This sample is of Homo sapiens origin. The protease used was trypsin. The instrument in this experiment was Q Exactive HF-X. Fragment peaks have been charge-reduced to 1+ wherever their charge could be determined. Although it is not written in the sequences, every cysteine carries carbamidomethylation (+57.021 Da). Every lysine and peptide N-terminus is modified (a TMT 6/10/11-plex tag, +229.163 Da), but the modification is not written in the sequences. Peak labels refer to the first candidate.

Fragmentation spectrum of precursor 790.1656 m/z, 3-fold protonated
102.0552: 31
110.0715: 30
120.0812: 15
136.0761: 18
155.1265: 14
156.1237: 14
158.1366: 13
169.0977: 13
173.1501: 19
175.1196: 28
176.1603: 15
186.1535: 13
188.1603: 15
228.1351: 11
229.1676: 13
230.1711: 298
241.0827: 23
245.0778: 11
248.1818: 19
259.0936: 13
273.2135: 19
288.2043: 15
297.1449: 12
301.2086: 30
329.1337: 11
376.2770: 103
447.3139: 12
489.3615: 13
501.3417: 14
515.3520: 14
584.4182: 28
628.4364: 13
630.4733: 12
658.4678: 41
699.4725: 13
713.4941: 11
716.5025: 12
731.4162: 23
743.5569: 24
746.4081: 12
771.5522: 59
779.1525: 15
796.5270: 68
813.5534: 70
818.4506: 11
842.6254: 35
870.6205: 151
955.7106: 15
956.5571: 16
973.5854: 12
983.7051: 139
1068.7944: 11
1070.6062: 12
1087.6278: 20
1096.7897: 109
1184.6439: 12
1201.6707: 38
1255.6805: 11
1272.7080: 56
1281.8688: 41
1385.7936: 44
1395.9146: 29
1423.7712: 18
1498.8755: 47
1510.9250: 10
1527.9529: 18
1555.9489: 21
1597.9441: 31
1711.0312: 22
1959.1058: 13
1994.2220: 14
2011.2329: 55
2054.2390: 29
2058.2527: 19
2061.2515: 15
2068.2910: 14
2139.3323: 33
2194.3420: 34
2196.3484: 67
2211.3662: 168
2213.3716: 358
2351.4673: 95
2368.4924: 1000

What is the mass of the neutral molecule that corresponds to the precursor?
By the relation M = (m/z − 1.00728) × 3, M is 2367.475 Da.

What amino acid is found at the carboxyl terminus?
Lysine, written K.

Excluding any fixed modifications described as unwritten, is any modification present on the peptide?
No modifications to list.

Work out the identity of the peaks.
y1 +K 376.2770
y4 +ALR 716.5025
y5 +P 813.5534
y6 +C 973.5854
y7 +N 1087.6278
y8 +N 1201.6707
y9 +A 1272.7080
y10 +L 1385.7936
y11 +I 1498.8755
y12 +V 1597.9441
y13 +L 1711.0312
y14 +K 2068.2910
b1 +A 301.2086
b2 +K 658.4678
b3 +L 771.5522
b4 +V 870.6205
b5 +I 983.7051
b6 +L 1096.7897
b7^2 +A 584.4182
b8 +N 1281.8688
b9 +N 1395.9146
b10 +C 1555.9489
y2-17 515.3520
y3-17 628.4364
y4-17 699.4725
y5-17 796.5270
y6-17 956.5571
y7-17 1070.6062
y8-17 1184.6439
y9-17 1255.6805
a1 273.2135
a2 630.4733
a3 743.5569
a4 842.6254
a5 955.7106
a6 1068.7944
a10 1527.9529
precursor 2368.4924
cleaved tag 230.1711

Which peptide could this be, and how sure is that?
AKLVILANNCPALRK (high)